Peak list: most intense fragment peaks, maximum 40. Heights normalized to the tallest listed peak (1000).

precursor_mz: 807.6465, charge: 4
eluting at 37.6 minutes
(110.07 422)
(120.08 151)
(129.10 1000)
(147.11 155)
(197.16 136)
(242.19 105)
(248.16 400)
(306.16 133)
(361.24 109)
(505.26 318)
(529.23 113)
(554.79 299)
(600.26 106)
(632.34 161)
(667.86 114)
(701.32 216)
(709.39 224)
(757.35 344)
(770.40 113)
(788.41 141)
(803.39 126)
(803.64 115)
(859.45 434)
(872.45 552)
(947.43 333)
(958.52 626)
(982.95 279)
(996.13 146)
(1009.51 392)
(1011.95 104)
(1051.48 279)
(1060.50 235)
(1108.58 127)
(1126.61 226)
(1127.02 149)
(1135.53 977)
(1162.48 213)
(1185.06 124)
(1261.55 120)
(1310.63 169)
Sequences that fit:
1. KIASSEATAVPAHAGESYFSDVHYNSFITK	99%
Mass error: -0.1 ppm | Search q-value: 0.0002 | Protein's organism: Prevotella intermedia | Precursor neutral mass: 3226.557 Da | Termini: one end was not made by the enzyme
Peaks accounted for:
(110.07 422) imm(H)
(120.08 151) imm(F)
(129.10 1000) y1-H2O+
(147.11 155) y1+
(197.16 136) ?
(242.19 105) b2+
(248.16 400) y2+
(306.16 133) int PAH
(361.24 109) y3+
(505.26 318) y8++
(529.23 113) ?
(554.79 299) y9++
(600.26 106) ?
(632.34 161) b13++
(667.86 114) b14++
(701.32 216) y18+++
(709.39 224) y6+
(757.35 344) y20+++
(770.40 113) b8-H2O+
(788.41 141) b8+
(803.39 126) prec-NH3++++
(803.64 115) prec-NH3++++ isotope
(859.45 434) b9+
(872.45 552) y7+
(947.43 333) y16++
(958.52 626) b10+
(982.95 279) y17++
(996.13 146) y28+++
(1009.51 392) y8+
(1011.95 104) ?
(1051.48 279) y18++
(1060.50 235) b21++
(1108.58 127) y9+
(1126.61 226) b12+
(1127.02 149) y20-NH3++
(1135.53 977) y20++
(1162.48 213) ?
(1185.06 124) y21++
(1261.55 120) ?
(1310.63 169) y11+

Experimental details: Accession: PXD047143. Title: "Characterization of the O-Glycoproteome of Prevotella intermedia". Origin (species): Prevotella intermedia ATCC 25611 = DSM 20706. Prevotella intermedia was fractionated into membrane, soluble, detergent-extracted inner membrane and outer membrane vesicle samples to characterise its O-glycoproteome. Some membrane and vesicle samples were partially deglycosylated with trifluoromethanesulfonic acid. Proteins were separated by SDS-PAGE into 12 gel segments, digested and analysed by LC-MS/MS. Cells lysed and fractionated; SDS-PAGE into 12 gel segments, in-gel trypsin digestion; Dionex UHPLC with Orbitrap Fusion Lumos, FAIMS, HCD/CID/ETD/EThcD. Conditions of this sample: strain: ATCC 25611. Cleaved with trypsin. The experiment used Orbitrap Fusion Lumos as its mass spectrometer.